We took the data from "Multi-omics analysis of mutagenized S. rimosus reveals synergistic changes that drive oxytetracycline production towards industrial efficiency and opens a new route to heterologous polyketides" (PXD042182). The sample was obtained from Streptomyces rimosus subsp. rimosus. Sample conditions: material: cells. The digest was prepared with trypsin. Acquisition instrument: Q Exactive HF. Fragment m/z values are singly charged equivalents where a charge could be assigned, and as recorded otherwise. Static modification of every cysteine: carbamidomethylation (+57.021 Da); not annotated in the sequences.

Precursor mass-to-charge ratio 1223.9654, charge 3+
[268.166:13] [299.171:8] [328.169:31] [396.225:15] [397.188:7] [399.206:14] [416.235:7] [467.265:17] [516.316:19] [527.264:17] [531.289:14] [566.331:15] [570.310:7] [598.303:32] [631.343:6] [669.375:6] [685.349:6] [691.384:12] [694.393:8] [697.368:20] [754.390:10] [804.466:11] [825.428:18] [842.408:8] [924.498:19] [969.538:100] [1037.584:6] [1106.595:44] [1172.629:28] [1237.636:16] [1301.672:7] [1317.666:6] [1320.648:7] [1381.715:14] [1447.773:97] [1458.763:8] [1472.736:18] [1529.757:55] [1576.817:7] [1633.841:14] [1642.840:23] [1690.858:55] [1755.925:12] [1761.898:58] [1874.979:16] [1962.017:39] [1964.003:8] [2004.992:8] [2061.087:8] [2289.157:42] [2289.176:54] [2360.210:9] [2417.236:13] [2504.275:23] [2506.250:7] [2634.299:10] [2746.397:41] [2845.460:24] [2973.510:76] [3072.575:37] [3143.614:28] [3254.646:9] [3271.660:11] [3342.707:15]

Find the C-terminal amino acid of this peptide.
Arginine, written R.

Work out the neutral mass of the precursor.
Computed: 3668.874 Da. Method: (m/z − 1.00728) × 3.

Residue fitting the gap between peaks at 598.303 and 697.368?
Measured gap 99.065 versus residue mass 99.068: a match to valine (V).

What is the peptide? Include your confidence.
MPVAQAVGAVLESGAPMVSIAGGEPLMHPQIDEIVR
Posterior probability: 0.99

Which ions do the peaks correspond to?
268.17 [int. PVA] | 299.17 [int. VAQ] | 328.17 [b3] | 396.23 [int. PVAQ] | 399.21 [b4] | 467.27 [int. PVAQA] | 516.32 [y4] | 527.26 [b5] | 566.33 [int. PVAQAV] | 570.31 [a6] | 598.30 [b6] | 631.34 [y5] | 669.38 [a7] | 697.37 [b7] | 754.39 [b8] | 825.43 [b9] | 924.50 [b10] | 969.54 [y8] | 1037.58 [b11] | 1106.60 [y9] | 1237.64 [y10] | 1381.72 [b15] | 1447.77 [y12] | 1458.76 [y28^2+] | 1576.82 [y13] | 1633.84 [y14] | 1690.86 [y15] | 1761.90 [y16] | 1874.98 [y17] | 1962.02 [y18] | 2061.09 [y19] | 2289.18 [y21] | 2360.21 [y22] | 2417.24 [y23] | 2504.28 [y24] | 2746.40 [y26] | 2845.46 [y27] | 2973.51 [y29] | 3072.58 [y30] | 3143.61 [y31] | 3254.65 [y32-NH3] | 3271.66 [y32] | 3342.71 [y33]

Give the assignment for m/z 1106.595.
What appears at m/z 1106.595 is y9, namely the last 9 residues (HPQIDEIVR), charge 1+.

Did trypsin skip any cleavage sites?
Zero.

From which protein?
Cyclic pyranopterin monophosphate synthase 1 (moaA1, A0ABY3YUF3), residues 59 to 94.

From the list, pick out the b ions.
b3, b4, b5, b6, b7, b8, b9, b10, b11 and b15.